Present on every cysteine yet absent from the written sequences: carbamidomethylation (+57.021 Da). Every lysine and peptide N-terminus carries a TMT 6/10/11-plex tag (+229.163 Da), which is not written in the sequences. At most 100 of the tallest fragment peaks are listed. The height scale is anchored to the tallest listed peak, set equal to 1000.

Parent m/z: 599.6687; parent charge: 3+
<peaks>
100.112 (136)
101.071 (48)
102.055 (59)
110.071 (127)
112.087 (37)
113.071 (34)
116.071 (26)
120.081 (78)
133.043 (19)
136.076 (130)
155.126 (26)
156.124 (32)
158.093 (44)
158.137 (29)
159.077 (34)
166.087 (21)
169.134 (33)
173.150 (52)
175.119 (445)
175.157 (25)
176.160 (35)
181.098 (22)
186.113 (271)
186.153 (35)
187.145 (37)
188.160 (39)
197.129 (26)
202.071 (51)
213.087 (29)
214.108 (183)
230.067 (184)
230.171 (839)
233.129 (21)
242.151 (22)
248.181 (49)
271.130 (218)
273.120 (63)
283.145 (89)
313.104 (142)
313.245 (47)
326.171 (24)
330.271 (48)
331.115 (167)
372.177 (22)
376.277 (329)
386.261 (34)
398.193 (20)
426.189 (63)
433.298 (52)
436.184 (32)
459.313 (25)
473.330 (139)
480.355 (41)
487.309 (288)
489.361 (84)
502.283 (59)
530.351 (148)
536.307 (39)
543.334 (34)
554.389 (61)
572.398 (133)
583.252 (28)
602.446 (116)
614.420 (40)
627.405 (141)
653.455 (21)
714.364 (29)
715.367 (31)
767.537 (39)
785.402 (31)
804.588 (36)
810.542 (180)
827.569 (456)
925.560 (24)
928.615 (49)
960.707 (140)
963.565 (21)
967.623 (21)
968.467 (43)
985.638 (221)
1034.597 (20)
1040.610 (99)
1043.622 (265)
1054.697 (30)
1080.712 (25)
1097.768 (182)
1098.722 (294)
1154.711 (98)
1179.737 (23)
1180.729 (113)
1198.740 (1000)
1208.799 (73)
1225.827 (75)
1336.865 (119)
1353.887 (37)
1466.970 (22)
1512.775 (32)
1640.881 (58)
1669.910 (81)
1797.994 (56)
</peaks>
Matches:
1. GGGTPDANSLAPPGK | 90%
Elemental formula: C72[13C]8H131N19[15N]2O25
Calculated monoisotopic mass: 1795.9834 Da
Explained intensity: 17%
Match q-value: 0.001
Source protein: Pygopus homolog 2 (PYGO2, Q9BRQ0)
Protein's organism: Homo sapiens
Neutral mass: 1795.984 Da
Residues the ladder does not order: G1-T4, P5-D6, N8-A11
Annotated peaks: 230.171 is intact tag | 376.277 is y1 | 433.298 is y2 | 502.283 is b4 | 530.351 is y3 | 627.405 is y4 | 714.364 is b6 | 785.402 is b7 | 968.467 is b9-H2O

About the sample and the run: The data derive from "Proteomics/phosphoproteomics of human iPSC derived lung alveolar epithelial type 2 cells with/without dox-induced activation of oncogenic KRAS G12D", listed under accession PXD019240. Sample from Homo sapiens. Sample conditions: strain: iPSC line with NKX2-1 GFP and SFTPC tdTomato reporters; material: iPSC-derived alveolar epithelial type 2 cells; genotype: doxycycline-inducible KRAS G12D in AAVS1; extract: whole proteome; tmt mix: doxycycline vs vehicle. The proteins underwent trypsin digestion. Instrument for these spectra: Q Exactive HF-X. Fragment peaks have been charge-reduced to 1+ wherever their charge could be determined.